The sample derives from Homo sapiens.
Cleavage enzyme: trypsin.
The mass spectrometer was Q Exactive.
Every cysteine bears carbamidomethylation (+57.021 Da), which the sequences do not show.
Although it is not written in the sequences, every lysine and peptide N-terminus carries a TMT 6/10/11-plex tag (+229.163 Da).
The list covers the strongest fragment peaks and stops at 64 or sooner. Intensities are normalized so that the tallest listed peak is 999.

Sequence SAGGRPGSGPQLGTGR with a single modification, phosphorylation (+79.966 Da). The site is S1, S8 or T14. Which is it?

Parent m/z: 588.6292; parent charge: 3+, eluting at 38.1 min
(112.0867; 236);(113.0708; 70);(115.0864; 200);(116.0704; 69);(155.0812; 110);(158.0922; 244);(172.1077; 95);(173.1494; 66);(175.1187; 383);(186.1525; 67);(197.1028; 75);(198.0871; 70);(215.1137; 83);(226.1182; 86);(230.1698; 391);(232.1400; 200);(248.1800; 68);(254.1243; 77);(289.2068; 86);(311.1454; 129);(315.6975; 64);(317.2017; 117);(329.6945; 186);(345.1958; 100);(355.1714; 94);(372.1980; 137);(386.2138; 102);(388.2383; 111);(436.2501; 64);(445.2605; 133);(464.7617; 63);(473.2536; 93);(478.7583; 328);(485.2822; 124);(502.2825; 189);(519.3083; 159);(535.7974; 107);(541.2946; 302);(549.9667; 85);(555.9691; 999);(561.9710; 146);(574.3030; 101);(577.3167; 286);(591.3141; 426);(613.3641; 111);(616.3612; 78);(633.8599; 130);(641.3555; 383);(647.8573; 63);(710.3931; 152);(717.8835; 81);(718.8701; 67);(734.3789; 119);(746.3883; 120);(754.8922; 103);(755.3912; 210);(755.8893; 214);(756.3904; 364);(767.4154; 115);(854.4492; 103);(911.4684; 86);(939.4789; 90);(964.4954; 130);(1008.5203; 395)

Placement on T14 fits b9++ at 478.7583, b11++ at 591.3141 and b12++ at 647.8573; placement on S8 does not. Supporting ion data: b9++ at 478.7583, b4 at 502.2825 and b11++ at 591.3141. Fit: T14, not S1. The site is T14: SAGGRPGSGPQLGT(+79.97)GR.

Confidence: 99%
Fragment assignments: 112.0867 imm R-NH3; 155.0812 internal PG; 158.0922 y1-NH3; 175.1187 y1; 215.1137 y2-NH3; 226.1182 internal PQ; 230.1698 cleaved tag; 232.1400 y2; 289.2068 a1; 317.2017 b1; 329.6945 b5++; 372.1980 y4-H3PO4; 388.2383 b2; 445.2605 b3; 478.7583 b9++; 485.2822 y5-H3PO4; 502.2825 b4; 555.9691 p-H3PO4+++; 591.3141 b11++; 641.3555 b5-NH3; 647.8573 b12++; 710.3931 y7-H3PO4; 717.8835 b14-H3PO4++; 746.3883 b15-H3PO4++; 767.4154 y8-H3PO4; 854.4492 y9-H3PO4; 911.4684 y10-H3PO4; 939.4789 b9-NH3; 1008.5203 y11-H3PO4